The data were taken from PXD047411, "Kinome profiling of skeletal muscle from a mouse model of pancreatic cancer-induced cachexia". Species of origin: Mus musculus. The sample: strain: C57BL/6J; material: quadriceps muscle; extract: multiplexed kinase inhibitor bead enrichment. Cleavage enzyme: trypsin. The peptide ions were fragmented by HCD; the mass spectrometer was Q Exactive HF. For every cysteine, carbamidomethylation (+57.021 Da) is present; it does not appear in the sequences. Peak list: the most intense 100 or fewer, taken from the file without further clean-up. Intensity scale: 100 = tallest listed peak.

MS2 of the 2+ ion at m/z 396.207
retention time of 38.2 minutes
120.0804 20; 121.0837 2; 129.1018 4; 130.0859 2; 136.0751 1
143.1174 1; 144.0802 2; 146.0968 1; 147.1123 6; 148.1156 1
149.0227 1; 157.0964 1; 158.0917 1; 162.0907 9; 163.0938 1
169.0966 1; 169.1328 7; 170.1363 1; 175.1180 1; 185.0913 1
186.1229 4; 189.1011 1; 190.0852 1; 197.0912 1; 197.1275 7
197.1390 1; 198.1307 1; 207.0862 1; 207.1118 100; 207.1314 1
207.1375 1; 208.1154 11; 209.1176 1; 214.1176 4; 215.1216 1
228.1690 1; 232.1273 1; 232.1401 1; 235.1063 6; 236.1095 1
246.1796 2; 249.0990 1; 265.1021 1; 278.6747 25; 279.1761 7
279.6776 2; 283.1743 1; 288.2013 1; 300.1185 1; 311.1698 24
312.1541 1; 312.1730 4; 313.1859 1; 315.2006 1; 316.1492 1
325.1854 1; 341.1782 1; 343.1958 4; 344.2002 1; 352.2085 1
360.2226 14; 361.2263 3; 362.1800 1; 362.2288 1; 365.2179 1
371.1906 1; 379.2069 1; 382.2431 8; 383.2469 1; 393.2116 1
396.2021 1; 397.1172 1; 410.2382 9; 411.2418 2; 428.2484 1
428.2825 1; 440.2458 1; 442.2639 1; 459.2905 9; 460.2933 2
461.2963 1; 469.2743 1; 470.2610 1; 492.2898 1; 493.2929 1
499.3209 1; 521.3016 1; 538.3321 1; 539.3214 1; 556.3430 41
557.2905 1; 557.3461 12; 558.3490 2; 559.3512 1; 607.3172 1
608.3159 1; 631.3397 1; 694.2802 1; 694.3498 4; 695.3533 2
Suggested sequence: PSDIFGR
Match confidence: likely
Peak identities:
  120.0804 imm(F)
  694.3498 y6
  121.0837 imm(F) isotope
  695.3533 y6 isotope
  492.2898 y4
  607.3172 y5
  157.0964 a2
  175.1180 y1
  379.2069 y3
  300.1185 b3
  185.0913 b2
  362.1800 y3-NH3
  158.0917 y1-NH3
  608.3159 y5 isotope
  232.1401 y2
  493.2929 y4 isotope